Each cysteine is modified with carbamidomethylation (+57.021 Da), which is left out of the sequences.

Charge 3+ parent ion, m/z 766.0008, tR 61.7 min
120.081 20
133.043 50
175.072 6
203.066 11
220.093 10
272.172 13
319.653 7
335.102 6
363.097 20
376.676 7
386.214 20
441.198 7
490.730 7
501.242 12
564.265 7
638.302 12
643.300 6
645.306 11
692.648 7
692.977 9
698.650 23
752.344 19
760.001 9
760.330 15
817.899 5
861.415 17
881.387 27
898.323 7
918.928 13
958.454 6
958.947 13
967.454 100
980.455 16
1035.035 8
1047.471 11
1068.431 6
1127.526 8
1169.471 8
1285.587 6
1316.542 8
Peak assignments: -
Assignment: no confident match
Neutral mass: 2294.981 Da

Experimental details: The study's record names Lathyrus oleraceus and Aspergillus oryzae RIB40. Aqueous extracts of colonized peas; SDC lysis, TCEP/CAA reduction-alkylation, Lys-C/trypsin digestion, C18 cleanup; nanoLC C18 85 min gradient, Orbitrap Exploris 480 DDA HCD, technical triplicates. The sample: material: aqueous extract of colonized pea; time: 7 days; medium: whole yellow pea (solid-state fermentation). enzyme=trypsin. Analysis was carried out on Orbitrap Exploris 480.